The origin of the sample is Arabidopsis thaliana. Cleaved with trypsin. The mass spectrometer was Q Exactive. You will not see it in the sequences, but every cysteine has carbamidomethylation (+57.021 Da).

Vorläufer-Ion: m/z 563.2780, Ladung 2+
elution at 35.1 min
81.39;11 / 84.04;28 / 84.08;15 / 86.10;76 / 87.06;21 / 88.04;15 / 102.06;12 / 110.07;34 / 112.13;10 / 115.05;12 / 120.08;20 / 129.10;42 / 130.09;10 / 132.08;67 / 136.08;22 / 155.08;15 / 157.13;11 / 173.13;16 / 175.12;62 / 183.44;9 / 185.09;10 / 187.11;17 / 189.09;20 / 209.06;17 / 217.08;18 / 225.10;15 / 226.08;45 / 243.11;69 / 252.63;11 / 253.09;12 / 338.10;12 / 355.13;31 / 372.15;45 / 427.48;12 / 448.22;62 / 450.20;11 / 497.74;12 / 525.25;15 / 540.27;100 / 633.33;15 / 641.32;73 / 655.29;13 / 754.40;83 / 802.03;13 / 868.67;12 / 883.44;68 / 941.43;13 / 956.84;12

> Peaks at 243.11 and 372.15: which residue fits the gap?
The step is 129.04; glutamate (E) has residue mass 129.04 and matches it.

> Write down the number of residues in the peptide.
Length: 9 residues.

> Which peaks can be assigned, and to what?
y1 +R = 175.12; y4 +PHM = 540.27; y5 +T = 641.32; y6 +I = 754.40; y7 +E = 883.44; b2 +NQ = 243.11; b3 +E = 372.15; y8-NH3 2+ = 497.74; b2-H2O = 225.10; b2-NH3 = 226.08; b3-NH3 = 355.13; a1 = 87.06; Imm-E-H2O = 84.04; Imm-L/I = 86.10; Imm-E = 102.06; Imm-H = 110.07

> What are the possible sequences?
NQEITPHMR
Reliability: confident

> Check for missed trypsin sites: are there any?
Count: 0.

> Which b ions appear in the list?
b2 and b3.

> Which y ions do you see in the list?
y1, y4, y5, y6 and y7.